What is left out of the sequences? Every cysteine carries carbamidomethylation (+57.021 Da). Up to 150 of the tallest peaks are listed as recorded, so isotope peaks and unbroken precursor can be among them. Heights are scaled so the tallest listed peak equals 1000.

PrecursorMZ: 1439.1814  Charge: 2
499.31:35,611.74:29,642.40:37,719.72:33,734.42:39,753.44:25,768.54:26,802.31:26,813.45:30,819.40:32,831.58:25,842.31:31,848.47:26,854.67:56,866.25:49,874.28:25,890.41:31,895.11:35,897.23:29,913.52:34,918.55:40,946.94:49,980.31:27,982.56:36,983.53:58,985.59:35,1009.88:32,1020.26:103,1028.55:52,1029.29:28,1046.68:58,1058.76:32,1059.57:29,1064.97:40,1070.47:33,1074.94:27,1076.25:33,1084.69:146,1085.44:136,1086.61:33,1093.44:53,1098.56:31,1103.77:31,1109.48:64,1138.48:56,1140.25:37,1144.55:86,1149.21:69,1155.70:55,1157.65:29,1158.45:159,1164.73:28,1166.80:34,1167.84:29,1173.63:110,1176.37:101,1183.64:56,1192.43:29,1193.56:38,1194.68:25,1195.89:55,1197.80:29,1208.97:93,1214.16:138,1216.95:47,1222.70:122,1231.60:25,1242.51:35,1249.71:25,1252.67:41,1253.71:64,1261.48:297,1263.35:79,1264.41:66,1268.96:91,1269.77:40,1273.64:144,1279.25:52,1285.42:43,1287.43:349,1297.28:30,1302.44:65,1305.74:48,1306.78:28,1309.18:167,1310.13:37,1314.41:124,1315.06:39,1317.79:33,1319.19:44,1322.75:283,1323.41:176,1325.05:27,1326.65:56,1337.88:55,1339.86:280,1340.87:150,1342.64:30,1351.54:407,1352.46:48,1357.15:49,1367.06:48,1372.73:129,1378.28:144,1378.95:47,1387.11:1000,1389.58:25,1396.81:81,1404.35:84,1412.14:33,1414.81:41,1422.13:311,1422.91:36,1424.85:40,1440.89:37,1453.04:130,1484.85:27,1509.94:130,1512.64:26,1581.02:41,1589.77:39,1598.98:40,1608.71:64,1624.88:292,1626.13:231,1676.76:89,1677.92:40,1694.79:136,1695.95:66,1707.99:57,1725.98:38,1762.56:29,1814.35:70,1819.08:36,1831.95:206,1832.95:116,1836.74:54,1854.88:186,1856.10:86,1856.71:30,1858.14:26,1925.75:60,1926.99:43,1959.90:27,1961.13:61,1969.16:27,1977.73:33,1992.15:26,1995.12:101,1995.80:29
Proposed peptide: IQDAVLNEYHRLGDTEALEFEEAGAS [99%]
Modifications: none
Molecular formula: C124H189N33O46
Error: +0.6 ppm
Bond coverage: 18 of 25
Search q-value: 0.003
Protein: Putative septation protein SpoVG (spoVG, P28015)
Location: 72-97
Neutral mass: 2876.348 Da
Order not fixed by the main ion series: I1-D3, A4-V5, L6-E8, A17-L18, A23-G24
Matched peaks:
m/z 499.31: a5
m/z 1020.26: b18++
m/z 1028.55: b9-H2O
m/z 1046.68: b9
m/z 1084.69: b19++
m/z 1155.70: a10
m/z 1158.45: b20++
m/z 1176.37: y21++
m/z 1183.64: b10
m/z 1222.70: b21++
m/z 1253.71: y12
m/z 1261.48: y23++
m/z 1287.43: b22++
m/z 1322.75: b11-NH3
m/z 1339.86: b11
m/z 1340.87: b11 M+1
m/z 1351.54: b24++
m/z 1387.11: b25++
m/z 1424.85: a12
m/z 1453.04: b12
m/z 1509.94: b13
m/z 1624.88: b14
m/z 1676.76: y16-H2O
m/z 1694.79: y16
m/z 1695.95: y16 M+1
m/z 1707.99: b15-H2O
m/z 1725.98: b15
m/z 1831.95: y17
m/z 1832.95: y17 M+1
m/z 1854.88: b16
m/z 1995.12: y18

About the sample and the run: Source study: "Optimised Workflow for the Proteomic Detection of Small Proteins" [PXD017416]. Source organism: Bacillus subtilis subsp. subtilis str. 168. Sample conditions: strain: 168 trp+; material: cells; extract: Lys-C digest; method: LTQ Orbitrap Elite, CID. Dissociation method: CID. Low-resolution MS/MS; allow 0.5 m/z on fragment masses.